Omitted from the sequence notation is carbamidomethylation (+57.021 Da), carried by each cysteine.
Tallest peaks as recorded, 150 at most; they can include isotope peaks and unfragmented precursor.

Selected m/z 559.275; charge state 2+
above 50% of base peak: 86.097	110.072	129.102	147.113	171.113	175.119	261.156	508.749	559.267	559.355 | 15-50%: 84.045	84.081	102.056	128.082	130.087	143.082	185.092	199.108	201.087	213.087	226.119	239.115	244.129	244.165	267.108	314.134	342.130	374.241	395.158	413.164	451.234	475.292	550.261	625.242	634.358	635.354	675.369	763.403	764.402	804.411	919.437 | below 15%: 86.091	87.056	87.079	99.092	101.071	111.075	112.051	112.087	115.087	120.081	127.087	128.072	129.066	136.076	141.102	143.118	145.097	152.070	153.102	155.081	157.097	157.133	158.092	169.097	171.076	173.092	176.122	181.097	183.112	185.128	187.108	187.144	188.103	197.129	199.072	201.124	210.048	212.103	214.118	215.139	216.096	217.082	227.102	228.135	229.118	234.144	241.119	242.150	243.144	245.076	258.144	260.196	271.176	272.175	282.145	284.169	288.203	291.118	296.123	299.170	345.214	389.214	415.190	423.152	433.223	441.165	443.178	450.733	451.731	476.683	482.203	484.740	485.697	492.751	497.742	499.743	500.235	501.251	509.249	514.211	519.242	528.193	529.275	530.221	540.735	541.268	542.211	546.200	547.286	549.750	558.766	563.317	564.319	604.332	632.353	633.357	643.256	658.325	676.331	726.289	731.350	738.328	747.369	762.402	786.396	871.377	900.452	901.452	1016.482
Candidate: TPDEAETINK
Match probability: 0.99
Calculated mass: 1116.5299 Da
Matched intensity: 41%
Bond coverage: 9 of 9
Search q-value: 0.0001
Source protein: HotDog ACOT-type domain-containing protein (CELE_T07D3.9, O16725)
Position in protein: 223-232
Residues the ladder does not order: none
What each peak is:
84.05	imm E-H2O
84.08	imm K-NH3
86.10	imm L/I
87.06	imm N
102.06	imm E
129.10	y1-H2O
130.09	y1-NH3
147.11	y1
171.11	a2
181.10	b2-H2O
199.11	b2
243.14	y2-H2O
244.13	y2-NH3
261.16	y2
296.12	b3-H2O
314.13	b3
342.13	internal PDE
374.24	y3
413.16	internal PDEA
443.18	b4
475.29	y4
499.74	y9-H2O++
500.24	y9-NH3++
508.75	y9++
509.25	y9++ iso1
514.21	b5
542.21	internal PDEAE
550.26	prec-H2O++
604.33	y5
625.24	b6-H2O
643.26	b6
675.37	y6
726.29	b7-H2O
786.40	y7-H2O
804.41	y7
919.44	y8
1016.48	y9

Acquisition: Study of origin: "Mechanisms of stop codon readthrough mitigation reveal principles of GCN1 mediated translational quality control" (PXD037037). The study's record names Caenorhabditis elegans and Homo sapiens. Cleaved with trypsin. Note that the data were acquired on Q Exactive HF with HCD fragmentation.